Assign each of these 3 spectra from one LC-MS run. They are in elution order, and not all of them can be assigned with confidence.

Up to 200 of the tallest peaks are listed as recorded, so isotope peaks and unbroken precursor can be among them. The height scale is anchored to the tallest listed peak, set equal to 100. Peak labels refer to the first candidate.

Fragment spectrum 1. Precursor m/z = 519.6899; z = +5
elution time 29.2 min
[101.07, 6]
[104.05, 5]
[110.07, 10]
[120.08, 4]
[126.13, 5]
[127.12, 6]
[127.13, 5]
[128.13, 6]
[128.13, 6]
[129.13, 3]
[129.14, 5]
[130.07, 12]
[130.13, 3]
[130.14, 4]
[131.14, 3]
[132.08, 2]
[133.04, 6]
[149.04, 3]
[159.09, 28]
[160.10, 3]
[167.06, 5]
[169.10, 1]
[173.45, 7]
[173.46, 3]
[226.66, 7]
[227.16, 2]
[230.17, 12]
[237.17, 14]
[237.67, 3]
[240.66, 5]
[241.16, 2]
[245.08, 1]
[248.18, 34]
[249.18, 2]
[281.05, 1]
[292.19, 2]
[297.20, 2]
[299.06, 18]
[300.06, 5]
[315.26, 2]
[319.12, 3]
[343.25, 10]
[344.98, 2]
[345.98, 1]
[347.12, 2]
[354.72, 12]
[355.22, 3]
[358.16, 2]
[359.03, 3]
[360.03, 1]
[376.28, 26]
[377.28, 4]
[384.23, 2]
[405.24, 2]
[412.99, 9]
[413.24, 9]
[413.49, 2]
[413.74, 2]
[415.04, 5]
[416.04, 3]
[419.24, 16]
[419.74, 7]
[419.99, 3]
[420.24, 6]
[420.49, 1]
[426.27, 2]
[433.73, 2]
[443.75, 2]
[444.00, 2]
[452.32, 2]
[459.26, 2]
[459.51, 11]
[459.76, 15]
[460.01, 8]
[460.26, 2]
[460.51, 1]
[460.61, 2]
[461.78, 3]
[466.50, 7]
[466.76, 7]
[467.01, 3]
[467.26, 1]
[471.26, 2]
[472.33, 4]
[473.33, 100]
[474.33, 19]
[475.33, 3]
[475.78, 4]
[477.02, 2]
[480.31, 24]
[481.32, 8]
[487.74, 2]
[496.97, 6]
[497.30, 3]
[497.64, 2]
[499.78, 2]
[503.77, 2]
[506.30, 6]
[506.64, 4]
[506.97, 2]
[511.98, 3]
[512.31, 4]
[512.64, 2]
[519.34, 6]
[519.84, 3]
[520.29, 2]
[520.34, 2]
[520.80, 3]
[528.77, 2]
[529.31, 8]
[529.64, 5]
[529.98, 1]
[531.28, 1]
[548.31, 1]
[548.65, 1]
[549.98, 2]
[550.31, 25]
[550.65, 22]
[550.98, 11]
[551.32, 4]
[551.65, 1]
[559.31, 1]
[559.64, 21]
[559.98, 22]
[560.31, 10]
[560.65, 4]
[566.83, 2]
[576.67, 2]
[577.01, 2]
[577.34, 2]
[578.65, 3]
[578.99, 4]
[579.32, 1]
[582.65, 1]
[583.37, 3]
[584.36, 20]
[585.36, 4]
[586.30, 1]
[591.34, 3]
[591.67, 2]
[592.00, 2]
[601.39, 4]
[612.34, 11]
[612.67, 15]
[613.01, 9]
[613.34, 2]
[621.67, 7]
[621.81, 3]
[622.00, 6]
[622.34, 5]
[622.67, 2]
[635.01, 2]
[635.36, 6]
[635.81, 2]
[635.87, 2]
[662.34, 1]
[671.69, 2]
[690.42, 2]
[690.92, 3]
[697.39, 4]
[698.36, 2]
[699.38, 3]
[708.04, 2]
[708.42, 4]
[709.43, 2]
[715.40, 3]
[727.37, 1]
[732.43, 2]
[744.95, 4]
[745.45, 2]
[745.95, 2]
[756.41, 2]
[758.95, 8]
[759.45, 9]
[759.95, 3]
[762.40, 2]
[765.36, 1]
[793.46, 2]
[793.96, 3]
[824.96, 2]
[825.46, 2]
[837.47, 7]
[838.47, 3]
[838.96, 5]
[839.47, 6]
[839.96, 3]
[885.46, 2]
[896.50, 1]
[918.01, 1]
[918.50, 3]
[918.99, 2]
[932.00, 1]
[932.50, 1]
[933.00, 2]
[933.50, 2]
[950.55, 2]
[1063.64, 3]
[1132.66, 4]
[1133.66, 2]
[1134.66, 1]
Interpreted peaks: -
Peptide call: no confident match

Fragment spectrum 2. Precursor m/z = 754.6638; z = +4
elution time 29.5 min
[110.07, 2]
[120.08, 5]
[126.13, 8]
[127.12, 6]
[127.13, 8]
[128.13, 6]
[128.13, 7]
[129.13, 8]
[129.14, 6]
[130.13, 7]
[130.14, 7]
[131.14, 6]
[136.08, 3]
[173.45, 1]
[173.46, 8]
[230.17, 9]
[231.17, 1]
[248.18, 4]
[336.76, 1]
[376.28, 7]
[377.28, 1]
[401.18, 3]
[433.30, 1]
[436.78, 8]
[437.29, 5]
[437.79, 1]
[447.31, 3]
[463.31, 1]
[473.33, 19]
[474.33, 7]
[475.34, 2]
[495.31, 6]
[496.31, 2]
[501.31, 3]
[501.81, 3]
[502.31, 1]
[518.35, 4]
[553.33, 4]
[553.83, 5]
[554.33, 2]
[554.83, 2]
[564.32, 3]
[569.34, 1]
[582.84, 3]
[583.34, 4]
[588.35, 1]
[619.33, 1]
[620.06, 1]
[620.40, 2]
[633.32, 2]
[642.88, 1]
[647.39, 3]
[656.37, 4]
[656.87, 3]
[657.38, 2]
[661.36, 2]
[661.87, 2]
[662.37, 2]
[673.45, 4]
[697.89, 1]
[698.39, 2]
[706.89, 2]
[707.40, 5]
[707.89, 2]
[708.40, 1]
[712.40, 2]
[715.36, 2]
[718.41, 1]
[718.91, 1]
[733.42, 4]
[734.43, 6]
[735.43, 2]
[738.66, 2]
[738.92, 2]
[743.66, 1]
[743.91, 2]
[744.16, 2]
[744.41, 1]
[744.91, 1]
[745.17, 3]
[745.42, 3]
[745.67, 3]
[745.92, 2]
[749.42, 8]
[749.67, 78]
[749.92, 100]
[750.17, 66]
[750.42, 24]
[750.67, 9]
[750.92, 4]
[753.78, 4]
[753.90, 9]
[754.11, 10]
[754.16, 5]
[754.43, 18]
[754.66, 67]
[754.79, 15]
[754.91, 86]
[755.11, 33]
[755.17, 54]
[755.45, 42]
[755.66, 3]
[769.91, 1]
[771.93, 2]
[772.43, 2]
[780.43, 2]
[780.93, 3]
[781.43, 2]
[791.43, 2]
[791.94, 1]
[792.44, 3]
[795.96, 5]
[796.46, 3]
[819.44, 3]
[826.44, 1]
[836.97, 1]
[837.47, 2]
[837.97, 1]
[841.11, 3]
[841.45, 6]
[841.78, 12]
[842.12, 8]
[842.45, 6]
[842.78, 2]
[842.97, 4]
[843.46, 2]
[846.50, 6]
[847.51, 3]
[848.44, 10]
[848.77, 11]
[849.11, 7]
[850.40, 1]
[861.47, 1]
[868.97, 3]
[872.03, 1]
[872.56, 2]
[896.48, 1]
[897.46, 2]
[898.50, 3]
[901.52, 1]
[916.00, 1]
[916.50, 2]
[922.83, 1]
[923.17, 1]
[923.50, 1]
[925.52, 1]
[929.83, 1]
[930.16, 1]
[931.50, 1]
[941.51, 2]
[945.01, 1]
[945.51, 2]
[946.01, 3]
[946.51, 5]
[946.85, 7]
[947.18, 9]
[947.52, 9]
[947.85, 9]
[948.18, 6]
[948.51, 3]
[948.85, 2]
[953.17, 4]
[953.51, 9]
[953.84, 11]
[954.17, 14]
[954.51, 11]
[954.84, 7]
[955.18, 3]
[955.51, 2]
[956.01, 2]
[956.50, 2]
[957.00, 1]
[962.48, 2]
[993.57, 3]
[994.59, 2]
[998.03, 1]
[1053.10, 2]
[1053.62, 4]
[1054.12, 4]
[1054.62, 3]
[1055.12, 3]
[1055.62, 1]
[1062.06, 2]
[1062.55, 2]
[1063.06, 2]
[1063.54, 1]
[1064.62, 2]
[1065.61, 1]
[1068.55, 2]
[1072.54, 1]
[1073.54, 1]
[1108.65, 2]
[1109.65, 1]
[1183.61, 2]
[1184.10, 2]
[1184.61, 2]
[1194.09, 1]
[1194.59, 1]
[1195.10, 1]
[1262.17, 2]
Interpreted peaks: 376.28 -> y1; 473.33 -> y2; 588.35 -> y3; 553.33 -> y5^2; 1072.54 -> y13^2; 715.36 -> y13^3; 872.56 -> b4; 436.78 -> b4^2; 501.31 -> b5^2; 582.84 -> b6^2; 656.37 -> b7^2; 706.89 -> b8^2; 780.43 -> b9^2; 836.97 -> b10^2; 956.01 -> b12^2; 848.44 -> b15^3; 1063.54 -> y13-H2O^2; 697.89 -> b8-H2O^2; 754.66 -> precursor^4; 120.08 -> imm. F; 136.08 -> imm. Y; 230.17 -> whole tag; 126.13 -> tag reporter; 127.12 -> tag reporter; 127.13 -> tag reporter; 128.13 -> tag reporter; 128.13 -> tag reporter; 129.13 -> tag reporter; 129.14 -> tag reporter; 130.13 -> tag reporter; 130.14 -> tag reporter; 131.14 -> tag reporter; 231.17 -> whole tag+i; 377.28 -> y1+i; 437.29 -> b4^2+i; 437.79 -> b4^2+2i; 474.33 -> y2+i; 475.34 -> y2+2i; 501.81 -> b5^2+i; 502.31 -> b5^2+2i; 553.83 -> y5^2+i; 554.33 -> y5^2+2i; 554.83 -> y5^2+3i; 583.34 -> b6^2+i; 656.87 -> b7^2+i; 657.38 -> b7^2+2i; 698.39 -> b8-H2O^2+i; 754.91 -> precursor^4+i; 755.17 -> precursor^4+2i; 780.93 -> b9^2+i; 781.43 -> b9^2+2i; 837.47 -> b10^2+i; 837.97 -> b10^2+2i; 848.77 -> b15^3+i; 849.11 -> b15^3+2i; 956.50 -> b12^2+i; 957.00 -> b12^2+2i
Peptide call: (tmt)-K(tmt)IGDEYFTFITDC(cam)K(tmt)DPK(tmt), carrying a sodium ion in place of a proton (+21.982 Da) at an undetermined site 90%

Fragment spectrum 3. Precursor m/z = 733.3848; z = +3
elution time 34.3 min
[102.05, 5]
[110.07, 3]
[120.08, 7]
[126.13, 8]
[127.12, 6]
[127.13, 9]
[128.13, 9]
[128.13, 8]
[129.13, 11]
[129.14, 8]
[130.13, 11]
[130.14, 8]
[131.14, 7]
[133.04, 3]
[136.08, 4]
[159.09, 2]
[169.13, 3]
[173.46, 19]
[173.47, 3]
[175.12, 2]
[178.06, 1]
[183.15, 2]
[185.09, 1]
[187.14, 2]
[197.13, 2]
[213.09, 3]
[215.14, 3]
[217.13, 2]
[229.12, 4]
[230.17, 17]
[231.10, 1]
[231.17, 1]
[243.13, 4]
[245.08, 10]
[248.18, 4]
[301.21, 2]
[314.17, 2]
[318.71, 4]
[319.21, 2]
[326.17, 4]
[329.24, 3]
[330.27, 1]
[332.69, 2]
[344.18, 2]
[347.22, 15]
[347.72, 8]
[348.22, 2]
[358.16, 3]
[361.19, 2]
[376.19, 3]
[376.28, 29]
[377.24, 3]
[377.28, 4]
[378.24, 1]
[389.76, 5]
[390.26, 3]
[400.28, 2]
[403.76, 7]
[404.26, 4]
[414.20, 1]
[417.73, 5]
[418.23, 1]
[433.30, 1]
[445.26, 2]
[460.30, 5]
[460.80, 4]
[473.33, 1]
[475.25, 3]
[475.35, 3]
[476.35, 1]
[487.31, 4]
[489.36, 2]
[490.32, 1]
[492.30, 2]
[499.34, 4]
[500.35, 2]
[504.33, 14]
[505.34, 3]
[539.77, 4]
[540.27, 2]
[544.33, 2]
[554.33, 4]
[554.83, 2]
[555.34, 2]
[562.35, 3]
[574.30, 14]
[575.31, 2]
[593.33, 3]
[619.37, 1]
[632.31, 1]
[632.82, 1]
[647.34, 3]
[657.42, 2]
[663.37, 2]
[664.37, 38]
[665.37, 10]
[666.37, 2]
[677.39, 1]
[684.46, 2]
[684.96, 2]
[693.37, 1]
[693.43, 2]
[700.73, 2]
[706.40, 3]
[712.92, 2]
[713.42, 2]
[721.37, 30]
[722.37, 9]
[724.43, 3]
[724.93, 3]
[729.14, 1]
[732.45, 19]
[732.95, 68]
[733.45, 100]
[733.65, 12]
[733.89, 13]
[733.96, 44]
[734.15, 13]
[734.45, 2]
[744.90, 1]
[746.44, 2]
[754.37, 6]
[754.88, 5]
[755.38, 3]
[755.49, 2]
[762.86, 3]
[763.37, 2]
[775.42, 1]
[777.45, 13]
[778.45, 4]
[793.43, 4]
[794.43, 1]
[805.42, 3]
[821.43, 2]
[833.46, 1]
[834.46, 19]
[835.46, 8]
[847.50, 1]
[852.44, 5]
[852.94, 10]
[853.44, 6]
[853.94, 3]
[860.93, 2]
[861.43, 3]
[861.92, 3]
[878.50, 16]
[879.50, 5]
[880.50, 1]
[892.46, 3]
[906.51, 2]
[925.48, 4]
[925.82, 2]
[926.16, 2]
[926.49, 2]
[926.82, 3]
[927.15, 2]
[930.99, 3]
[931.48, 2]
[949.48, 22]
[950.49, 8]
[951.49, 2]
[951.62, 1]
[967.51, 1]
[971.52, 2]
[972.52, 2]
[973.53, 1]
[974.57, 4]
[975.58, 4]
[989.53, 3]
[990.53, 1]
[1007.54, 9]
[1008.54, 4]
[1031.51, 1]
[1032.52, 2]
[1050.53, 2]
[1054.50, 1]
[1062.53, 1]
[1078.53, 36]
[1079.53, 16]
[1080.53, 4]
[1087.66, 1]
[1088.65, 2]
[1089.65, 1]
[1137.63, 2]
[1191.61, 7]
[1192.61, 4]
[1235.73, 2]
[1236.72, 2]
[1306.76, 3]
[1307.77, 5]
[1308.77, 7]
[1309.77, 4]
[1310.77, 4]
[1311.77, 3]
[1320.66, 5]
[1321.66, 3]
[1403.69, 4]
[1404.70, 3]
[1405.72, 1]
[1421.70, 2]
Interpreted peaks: 376.28 -> y1; 504.33 -> y2; 664.37 -> y3; 332.69 -> y3^2; 777.45 -> y4; 878.50 -> y5; 1007.54 -> y6; 445.26 -> b3; 574.30 -> b4; 721.37 -> b5; 834.46 -> b6; 949.48 -> b7; 1078.53 -> b8; 1191.61 -> b9; 1320.66 -> b10; 1421.70 -> b11; 487.31 -> y2-NH3; 647.34 -> y3-NH3; 989.53 -> y6-H2O; 1403.69 -> b11-H2O; 693.37 -> a5; 1050.53 -> a8; 187.14 -> internal TL-CO; 197.13 -> internal TL-H2O; 213.09 -> internal TE-H2O; 215.14 -> internal TL; 229.12 -> internal ID; 231.10 -> internal TE; 243.13 -> internal EL; 245.08 -> internal DE; 326.17 -> internal LET-H2O; 344.18 -> internal LET; 358.16 -> internal IDE; 376.19 -> internal FID; 102.05 -> imm. E; 120.08 -> imm. F; 133.04 -> imm. C(cam); 230.17 -> whole tag; 126.13 -> tag reporter; 127.12 -> tag reporter; 127.13 -> tag reporter; 128.13 -> tag reporter; 128.13 -> tag reporter; 129.13 -> tag reporter; 129.14 -> tag reporter; 130.13 -> tag reporter; 130.14 -> tag reporter; 131.14 -> tag reporter; 231.17 -> whole tag+i; 377.28 -> y1+i; 505.34 -> y2+i; 575.31 -> b4+i; 665.37 -> y3+i; 666.37 -> y3+2i; 722.37 -> b5+i; 778.45 -> y4+i; 835.46 -> b6+i; 879.50 -> y5+i; 880.50 -> y5+2i; 950.49 -> b7+i; 951.49 -> b7+2i; 990.53 -> y6-H2O+i; 1008.54 -> y6+i; 1079.53 -> b8+i; 1080.53 -> b8+2i; 1192.61 -> b9+i; 1321.66 -> b10+i
Peptide call: (tmt)-GGTEFIDELETLC(cam)QK(tmt) 99%
Stretches of unproven order: G1-T3

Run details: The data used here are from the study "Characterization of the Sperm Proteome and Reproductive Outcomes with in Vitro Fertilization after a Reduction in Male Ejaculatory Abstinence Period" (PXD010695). The sample originates from Homo sapiens. Conditions of this sample: material: sperm from semen; clinical group: normal. Digestion: trypsin. Precursors were fragmented using HCD; instrument: Orbitrap Fusion.